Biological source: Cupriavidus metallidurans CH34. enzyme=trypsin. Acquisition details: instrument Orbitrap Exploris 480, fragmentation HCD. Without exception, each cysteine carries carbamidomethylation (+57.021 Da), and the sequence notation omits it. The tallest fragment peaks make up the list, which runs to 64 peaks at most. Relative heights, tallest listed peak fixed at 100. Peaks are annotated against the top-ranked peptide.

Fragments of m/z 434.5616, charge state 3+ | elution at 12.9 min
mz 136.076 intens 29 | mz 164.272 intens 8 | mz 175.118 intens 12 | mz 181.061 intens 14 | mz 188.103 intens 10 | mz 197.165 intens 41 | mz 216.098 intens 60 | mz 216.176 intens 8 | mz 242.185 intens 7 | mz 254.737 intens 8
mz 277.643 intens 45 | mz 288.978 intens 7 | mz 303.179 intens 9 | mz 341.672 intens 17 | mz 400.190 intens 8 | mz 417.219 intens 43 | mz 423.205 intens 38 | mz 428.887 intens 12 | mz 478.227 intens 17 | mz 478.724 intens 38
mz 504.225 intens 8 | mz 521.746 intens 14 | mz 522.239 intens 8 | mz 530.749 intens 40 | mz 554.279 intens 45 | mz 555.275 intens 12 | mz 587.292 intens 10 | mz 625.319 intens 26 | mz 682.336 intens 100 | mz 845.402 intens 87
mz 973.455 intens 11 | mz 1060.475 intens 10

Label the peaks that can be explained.
175.12 y1 +R
303.18 y2 +Q
417.22 y3 +N
554.28 y4 +H
277.64 y4 2+
625.32 y5 +A
682.34 y6 +G
341.67 y6 2+
845.40 y7 +Y
423.21 y7 2+
973.46 y8 +Q
1060.48 y9 +S
530.75 y9 2+
587.29 y10 2+ +I
242.19 b2 +KI
400.19 y3-NH3
478.72 y8-NH3 2+
521.75 y9-H2O 2+
522.24 y9-NH3 2+
555.28 b10-H2O 2+
428.89 p-NH3 3+
188.10 internal-SQ-CO
216.10 internal-SQ
136.08 imm. Y

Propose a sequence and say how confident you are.
* KISQYGAHNQR (confident, 99%)

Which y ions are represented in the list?
y1, y2, y3, y4, y5, y6, y7, y8, y9 and y10.

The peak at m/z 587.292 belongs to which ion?
m/z 587.292 corresponds to y10 2+, i.e. the last 10 residues (ISQYGAHNQR), charge 2+.

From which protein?
GTP cyclohydrolase FolE2 2 (folE2-2, Q1LK35), residues 158 to 168.

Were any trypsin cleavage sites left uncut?
Missed cleavage count: 1; located after K1.